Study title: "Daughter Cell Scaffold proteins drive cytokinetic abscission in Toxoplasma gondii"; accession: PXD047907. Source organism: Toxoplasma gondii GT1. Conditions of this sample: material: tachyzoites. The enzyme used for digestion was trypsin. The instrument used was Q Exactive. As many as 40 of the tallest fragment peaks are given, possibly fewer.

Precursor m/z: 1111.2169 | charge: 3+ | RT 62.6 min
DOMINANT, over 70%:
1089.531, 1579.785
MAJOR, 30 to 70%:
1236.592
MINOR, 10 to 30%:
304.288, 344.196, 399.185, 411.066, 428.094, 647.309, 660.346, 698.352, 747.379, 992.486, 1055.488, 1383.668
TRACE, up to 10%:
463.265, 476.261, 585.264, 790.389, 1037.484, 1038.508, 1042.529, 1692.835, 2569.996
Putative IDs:
1) FVTTSDVSFAPTAEWLPVFFPSSASPSPGFR (confidence 0.90)
Modified residues: none
Elemental formula: C158H223N35O45
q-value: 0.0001
Source protein: Uncharacterized protein (TGGT1_235160, S7WBE3)
Protein's organism: Toxoplasma gondii
Observed mass: 3330.629 Da
Order taken from the database: F1-L16, P17-V18, S22-A24, P26-S27, P28-R31
Explained peaks: [(476.261, "y4"), (660.346, "y6"), (747.379, "y7"), (992.486, "y10"), (1089.531, "y11"), (1236.592, "y12"), (1383.668, "y13"), (1579.785, "y15"), (790.389, "y15^2"), (1037.484, "b10-H2O"), (344.196, "internal-PVF"), (399.185, "internal-PTAE"), (585.264, "internal-PTAEW"), (698.352, "internal-PTAEWL")]